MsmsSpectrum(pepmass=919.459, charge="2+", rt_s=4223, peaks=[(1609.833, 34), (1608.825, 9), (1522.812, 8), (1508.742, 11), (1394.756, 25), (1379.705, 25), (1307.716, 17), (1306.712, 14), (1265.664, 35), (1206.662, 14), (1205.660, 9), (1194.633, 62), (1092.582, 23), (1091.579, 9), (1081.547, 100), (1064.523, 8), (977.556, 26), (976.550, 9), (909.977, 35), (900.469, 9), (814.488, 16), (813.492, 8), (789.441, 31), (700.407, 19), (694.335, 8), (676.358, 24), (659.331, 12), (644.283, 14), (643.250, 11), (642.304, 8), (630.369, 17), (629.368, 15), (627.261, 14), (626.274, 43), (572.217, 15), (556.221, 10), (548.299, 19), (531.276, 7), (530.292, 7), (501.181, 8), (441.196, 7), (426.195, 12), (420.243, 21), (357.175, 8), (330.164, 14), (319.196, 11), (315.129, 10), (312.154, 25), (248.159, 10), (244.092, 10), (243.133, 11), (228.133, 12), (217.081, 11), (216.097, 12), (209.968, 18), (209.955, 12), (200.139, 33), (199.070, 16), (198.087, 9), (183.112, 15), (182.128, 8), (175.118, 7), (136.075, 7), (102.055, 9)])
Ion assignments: 248.159 (y2), 319.196 (y3), 420.243 (y4), 548.299 (y5), 676.358 (y6), 789.441 (y7), 1081.547 (y9), 1194.633 (y10), 1265.664 (y11), 1379.705 (y12), 1508.742 (y13), 217.081 (b2), 330.164 (b3), 644.283 (b6), 530.292 (y5-H2O), 531.276 (y5-NH3), 659.331 (y6-NH3), 900.469 (y8-H2O), 1064.523 (y9-NH3), 199.070 (b2-H2O), 312.154 (b3-H2O), 441.196 (b4-H2O), 556.221 (b5-NH3), 626.274 (b6-H2O), 627.261 (b6-NH3), 102.055 (a1), 216.097 (internal EN-CO), 243.133 (internal LE), 244.092 (internal EN), 315.129 (internal ENA), 357.175 (internal LEN), 136.075 (immonium Y)
Possible identities:
1. ESLENALYELQQTATK - 99%
Molecular formula: C79H128N20O30; Monoisotopic mass: 1836.9105 Da; Bonds covered: 12 of 15

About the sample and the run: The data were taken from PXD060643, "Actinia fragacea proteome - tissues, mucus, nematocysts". The sample was obtained from Actinia fragacea. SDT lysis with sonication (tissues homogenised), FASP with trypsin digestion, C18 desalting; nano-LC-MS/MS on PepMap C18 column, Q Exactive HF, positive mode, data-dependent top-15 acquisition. Recorded for this sample: extract: SDT buffer protein extract, trypsin digest. Digestion protease: trypsin. Acquired on Q Exactive HF with HCD.